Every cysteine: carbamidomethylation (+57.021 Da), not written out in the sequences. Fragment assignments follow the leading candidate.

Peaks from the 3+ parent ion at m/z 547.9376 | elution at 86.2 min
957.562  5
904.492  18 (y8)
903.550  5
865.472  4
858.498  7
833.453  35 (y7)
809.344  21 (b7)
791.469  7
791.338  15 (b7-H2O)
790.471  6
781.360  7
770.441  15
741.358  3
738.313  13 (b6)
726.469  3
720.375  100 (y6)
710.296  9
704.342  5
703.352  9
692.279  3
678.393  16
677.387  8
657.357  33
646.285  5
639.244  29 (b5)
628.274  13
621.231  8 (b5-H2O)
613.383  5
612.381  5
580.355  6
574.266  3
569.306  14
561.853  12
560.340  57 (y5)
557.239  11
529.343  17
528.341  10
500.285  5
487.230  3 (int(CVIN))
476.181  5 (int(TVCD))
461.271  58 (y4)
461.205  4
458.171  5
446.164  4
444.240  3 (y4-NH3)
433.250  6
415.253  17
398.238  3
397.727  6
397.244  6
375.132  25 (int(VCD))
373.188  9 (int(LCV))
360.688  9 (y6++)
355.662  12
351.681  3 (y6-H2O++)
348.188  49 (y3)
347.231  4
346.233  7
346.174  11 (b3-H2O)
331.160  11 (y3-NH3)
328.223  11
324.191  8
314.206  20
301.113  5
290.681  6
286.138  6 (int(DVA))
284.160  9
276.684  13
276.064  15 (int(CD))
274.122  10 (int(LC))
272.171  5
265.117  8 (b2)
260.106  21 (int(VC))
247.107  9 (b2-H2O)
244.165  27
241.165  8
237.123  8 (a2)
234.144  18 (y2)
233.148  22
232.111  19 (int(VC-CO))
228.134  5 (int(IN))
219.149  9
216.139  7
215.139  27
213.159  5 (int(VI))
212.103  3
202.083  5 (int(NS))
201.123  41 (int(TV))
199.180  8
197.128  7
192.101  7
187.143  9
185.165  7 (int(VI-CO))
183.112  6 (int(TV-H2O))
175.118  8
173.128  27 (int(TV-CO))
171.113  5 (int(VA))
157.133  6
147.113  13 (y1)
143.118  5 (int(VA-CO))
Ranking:
  YTVCDVALCVINSK, 99%
Modifications: only the fixed ones | Explained intensity: 57% | Cleavages seen: 10 of 13 | Protein's organism: Homo sapiens | Neutral mass: 1640.791 Da | Residues whose order the peaks leave open: Y1-T2, V3-D5

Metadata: The sample derives from Homo sapiens. Sample details: strain: NB4; material: cells; medium: RPMI-1640; method: label-free nanoLC-MS/MS, Q Exactive, Top10 HCD. The fragments were produced by HCD.